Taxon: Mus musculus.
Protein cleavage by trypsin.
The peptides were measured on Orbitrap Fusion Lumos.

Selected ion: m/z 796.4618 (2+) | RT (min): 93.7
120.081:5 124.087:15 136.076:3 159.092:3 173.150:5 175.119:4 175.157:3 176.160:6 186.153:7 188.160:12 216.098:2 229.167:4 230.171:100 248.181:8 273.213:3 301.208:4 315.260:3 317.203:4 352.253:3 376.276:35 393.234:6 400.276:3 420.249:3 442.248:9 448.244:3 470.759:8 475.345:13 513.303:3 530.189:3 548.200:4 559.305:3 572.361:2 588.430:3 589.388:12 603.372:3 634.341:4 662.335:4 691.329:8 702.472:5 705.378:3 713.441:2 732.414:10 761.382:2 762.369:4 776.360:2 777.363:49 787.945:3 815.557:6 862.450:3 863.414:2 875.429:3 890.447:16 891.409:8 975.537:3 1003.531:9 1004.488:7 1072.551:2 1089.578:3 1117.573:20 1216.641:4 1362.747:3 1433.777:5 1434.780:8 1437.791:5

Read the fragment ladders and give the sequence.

Taking the precursor at m/z 796.4618 with its charge of 2+, we get a neutral mass of 1590.909 Da.

y ions: C-terminus first, starting mass water plus a proton (19.018):
y1 376.276: +357.258 = K(+229.16)
y2 475.345: +99.069 = V
y3 588.430: +113.085 = L/I
What is left from the last y ion to MH+: 1003.49 = an unassigned stretch

Reading from the N-terminal end, the b series starts at a proton (1.007):
b1 317.203: +316.196 = S with the terminal +229.16
b2 448.244: +131.041 = M
b4 691.329: +243.085 = maybe D + Q, or E + N, or G + W; order not shown
b5 762.369: +71.040 = A
b6 891.409: +129.040 = E
b7 1004.488: +113.079 = L/I
b8 1117.573: +113.085 = L/I
b9 1216.641: +99.068 = V
Spacing between the final b ion and MH+ minus water: 357.26 = K(+229.16)

Together the steps give [TMT6plex]-SM(243.085 Da)AELLVK[TMT6plex], with each open stretch written as its mass. I and L are not distinguished.

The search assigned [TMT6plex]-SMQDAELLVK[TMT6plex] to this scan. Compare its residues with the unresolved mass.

243.085 Da is QD, whose residues add up to 243.086.
Calculated mass 1590.906 Da; observed 1590.909 Da.

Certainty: 99%
Annotation:
230.171  intact tag
376.276  y1
1117.573  b8
475.345  y2
891.409  b6
691.329  b4
1004.488  b7
317.203  b1
762.369  b5
1216.641  b9
448.244  b2
1089.578  a8
588.430  y3
787.945  precursor-NH3(2+)
420.249  a2
863.414  a6